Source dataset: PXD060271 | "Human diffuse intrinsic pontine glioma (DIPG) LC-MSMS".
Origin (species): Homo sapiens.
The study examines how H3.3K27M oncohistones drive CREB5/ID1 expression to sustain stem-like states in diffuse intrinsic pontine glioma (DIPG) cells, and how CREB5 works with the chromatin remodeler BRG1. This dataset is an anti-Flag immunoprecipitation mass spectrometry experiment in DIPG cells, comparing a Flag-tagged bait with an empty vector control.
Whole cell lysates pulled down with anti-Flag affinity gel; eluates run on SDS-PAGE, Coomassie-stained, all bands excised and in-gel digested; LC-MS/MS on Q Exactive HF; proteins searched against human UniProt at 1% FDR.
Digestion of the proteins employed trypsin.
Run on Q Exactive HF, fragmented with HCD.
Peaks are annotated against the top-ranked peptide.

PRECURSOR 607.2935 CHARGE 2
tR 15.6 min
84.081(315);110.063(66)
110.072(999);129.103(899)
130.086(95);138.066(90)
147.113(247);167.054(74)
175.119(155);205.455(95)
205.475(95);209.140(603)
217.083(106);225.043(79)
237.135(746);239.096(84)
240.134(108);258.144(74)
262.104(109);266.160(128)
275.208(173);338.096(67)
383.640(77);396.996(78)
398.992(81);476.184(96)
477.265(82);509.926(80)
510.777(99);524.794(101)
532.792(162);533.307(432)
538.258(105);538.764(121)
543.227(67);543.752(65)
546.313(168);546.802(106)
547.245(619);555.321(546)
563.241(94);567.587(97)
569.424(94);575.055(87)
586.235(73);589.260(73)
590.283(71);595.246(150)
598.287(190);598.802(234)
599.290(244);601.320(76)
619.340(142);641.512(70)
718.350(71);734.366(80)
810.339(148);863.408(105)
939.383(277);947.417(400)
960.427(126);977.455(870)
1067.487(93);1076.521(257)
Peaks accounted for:
immonium K-NH3	84.081
immonium H	110.072
y1-H2O	129.103
y1-NH3	130.086
y1	147.113
a2	209.140
b2	237.135
internal EK-H2O	240.134
internal EK	258.144
y2	275.208
y9^2	538.764
b5	595.246
precursor-H2O^2	598.287
y5	619.340
y6	734.366
b7	810.339
y7	863.408
b8	939.383
y8-NH3	960.427
y8	977.455
y9	1076.521
Proposed sequence: HVNEDSQEKK
ID confidence: 99%
Could also be: none
Modified residues: none | Calculated mass: 1212.5735 Da | Error: -0.8 ppm | Explained intensity: 53% | Backbone bonds with an ion: 8 of 9 | Protein match: DNA-directed RNA polymerase II subunit RPB1 (POLR2A, P24928) | Order not shown by the fragments: S6-Q7